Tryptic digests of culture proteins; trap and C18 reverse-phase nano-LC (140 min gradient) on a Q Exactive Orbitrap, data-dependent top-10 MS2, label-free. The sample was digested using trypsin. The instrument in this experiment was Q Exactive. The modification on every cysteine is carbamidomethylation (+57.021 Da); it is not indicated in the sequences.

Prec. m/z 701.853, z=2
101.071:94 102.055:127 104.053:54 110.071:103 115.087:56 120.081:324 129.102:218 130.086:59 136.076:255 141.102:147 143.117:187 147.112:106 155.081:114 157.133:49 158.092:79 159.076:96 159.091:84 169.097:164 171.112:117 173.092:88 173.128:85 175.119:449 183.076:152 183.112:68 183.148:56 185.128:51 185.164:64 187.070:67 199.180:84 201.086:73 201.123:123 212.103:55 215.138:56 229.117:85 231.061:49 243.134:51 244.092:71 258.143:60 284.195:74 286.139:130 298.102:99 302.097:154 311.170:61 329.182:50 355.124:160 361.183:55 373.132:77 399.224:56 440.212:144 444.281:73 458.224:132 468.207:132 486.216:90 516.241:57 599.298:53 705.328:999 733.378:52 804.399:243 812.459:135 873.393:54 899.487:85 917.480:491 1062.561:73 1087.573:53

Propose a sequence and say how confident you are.
EADGILVPGGFGDR
ID confidence: secure, 99%
Other candidates: nothing close

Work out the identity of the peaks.
175.119  y1
705.328  y7
804.399  y8
917.480  y9
1087.573  y11
201.086  b2
373.132  b4
486.216  b5
599.298  b6
158.092  y1-NH3
183.076  b2-H2O
298.102  b3-H2O
355.124  b4-H2O
468.207  b5-H2O
102.055  a1
173.092  a2
458.224  a5
143.117  internal GI-CO
155.081  internal PG
159.076  internal AD-CO
171.112  internal GI
187.070  internal AD
212.103  internal PGG
244.092  internal ADG
284.195  internal GIL
286.139  internal DGI
311.170  internal VPGG
399.224  internal DGIL
120.081  imm(F)

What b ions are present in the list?
b2, b4, b5 and b6.